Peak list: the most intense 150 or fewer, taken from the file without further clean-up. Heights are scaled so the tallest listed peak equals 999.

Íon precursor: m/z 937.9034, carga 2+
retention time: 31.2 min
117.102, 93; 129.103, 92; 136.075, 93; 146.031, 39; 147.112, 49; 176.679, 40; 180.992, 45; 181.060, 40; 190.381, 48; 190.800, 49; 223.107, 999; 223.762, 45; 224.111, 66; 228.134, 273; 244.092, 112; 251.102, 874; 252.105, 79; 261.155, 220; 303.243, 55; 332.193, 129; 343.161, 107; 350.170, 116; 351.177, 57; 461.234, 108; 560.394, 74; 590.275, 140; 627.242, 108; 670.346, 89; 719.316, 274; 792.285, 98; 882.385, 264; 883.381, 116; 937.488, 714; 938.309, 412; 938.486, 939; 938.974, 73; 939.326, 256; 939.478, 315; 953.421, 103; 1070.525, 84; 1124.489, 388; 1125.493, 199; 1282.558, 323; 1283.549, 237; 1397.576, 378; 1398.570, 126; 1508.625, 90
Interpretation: SYVQN(+0.98)GTGNAYEEEANK, very strong, 99%
Modified residues: deamidation on N5
Theoretical neutral mass: 1873.7966 Da
Backbone bonds with an ion: 13 of 16
Protein's organism: Homo sapiens
Precursor neutral mass: 1873.792 Da
Fragment assignments: 147.112 -> y1; 261.155 -> y2; 332.193 -> y3; 461.234 -> y4; 590.275 -> y5; 719.316 -> y6; 882.385 -> y7; 953.421 -> y8; 1124.489 -> y10; 1282.558 -> y12; 1397.576 -> y13; 251.102 -> b2; 350.170 -> b3; 129.103 -> y1-H2O; 1508.625 -> y14-NH3; 223.107 -> a2; 228.134 -> VQ internal; 244.092 -> QN(+0.98) internal; 343.161 -> VQN(+0.98) internal; 136.075 -> imm. Y; 224.111 -> a2 iso1; 252.105 -> b2 iso1; 351.177 -> b3 iso1; 883.381 -> y7 iso1; 1125.493 -> y10 iso1; 1398.570 -> y13 iso1

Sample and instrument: Organism(s): Homo sapiens. Fragmentation mode: HCD.